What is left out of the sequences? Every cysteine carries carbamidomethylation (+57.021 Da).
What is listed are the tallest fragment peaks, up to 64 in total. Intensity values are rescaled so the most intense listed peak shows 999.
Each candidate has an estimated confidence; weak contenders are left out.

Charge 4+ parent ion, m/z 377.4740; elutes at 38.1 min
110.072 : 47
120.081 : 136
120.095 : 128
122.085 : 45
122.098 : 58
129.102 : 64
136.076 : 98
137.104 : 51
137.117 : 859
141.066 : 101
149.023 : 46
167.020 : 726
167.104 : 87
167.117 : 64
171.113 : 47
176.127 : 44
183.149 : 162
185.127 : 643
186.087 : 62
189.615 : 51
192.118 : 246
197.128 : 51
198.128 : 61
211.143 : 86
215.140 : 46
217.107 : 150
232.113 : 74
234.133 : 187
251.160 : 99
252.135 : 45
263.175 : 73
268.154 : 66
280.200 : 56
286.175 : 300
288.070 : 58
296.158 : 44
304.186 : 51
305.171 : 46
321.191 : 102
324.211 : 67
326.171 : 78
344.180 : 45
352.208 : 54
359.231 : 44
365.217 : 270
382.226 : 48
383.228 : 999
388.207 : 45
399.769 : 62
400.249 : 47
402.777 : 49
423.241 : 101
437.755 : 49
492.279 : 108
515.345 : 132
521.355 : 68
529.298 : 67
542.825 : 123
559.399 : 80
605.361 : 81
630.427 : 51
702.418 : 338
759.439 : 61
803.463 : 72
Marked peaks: 167.117 y1-H2O, 185.127 y1, 186.087 b2, 192.118 y3++, 286.175 y2, 304.186 b3-H2O, 305.171 b3-NH3, 326.171 internal-PLD, 352.208 internal-NK(+8.01)T, 365.217 y3-H2O, 383.228 y3, 400.249 b7++, 423.241 b4, 437.755 y7++, 492.279 internal-R(+10.01)PLD, 542.825 y9++, 702.418 internal-PLR(+10.01)PLD
Top hit: ANK(+8.01)TPLR(+10.01)PLDPTR(+10.01) [very strong, 99%]
Chemical formula: C46[13C]18H111N11[15N]10O19; Calculated mass: 1505.8672 Da; Explained intensity: 42%; From protein: Eukaryotic translation initiation factor 4 gamma 1 (EIF4G1, Q04637); Residues: 644-656

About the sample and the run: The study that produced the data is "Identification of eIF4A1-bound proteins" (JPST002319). Biological source: Homo sapiens. Experimental condition: strain: HEK293; material: cells; extract: streptavidin pulldown; silac mix: light naive cells vs heavy SBP-tagged eIF4A1-expressing cells. The digestion used trypsin. Spectra from Q Exactive.